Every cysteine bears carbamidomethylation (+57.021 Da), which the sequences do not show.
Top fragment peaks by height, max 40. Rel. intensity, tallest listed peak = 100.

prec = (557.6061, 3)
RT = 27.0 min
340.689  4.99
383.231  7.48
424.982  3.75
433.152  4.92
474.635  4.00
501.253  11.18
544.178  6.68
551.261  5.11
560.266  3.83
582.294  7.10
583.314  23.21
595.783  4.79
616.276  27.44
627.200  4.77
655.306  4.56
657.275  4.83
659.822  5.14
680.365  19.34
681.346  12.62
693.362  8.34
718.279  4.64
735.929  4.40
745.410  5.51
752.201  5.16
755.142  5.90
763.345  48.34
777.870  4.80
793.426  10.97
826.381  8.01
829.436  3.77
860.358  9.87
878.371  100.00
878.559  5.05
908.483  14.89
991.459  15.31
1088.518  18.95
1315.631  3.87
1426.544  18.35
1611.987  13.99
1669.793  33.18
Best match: VKEPEPIDFDYYR (99%)
PTMs: none; Precursor mass error: -1.4 ppm; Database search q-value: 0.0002; Precursor neutral mass: 1669.796 Da; Specificity: one end was not made by the enzyme
Assigned peaks:
878.371: y6
763.345: y5
616.276: y4
583.314: b5
680.365: b6
1088.518: y8
991.459: y7
908.483: b8
501.253: y3
860.358: y6-H2O
340.689: b6^2+
777.870: y12-NH3^2+
1315.631: b11-H2O

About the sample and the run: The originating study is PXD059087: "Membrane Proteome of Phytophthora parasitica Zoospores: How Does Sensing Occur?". The sample analysed here came from Phytophthora nicotianae. Sample details: material: zoospore flagella membrane fraction; time: zoospore stage; medium: V8 liquid medium, then 2% water agar for 7 days, zoospores released in water; extract: membrane-enriched (Mem-PER), SDS-PAGE gel band in-gel tryptic digest. Digestion: trypsin. Instrument | timsTOF Pro.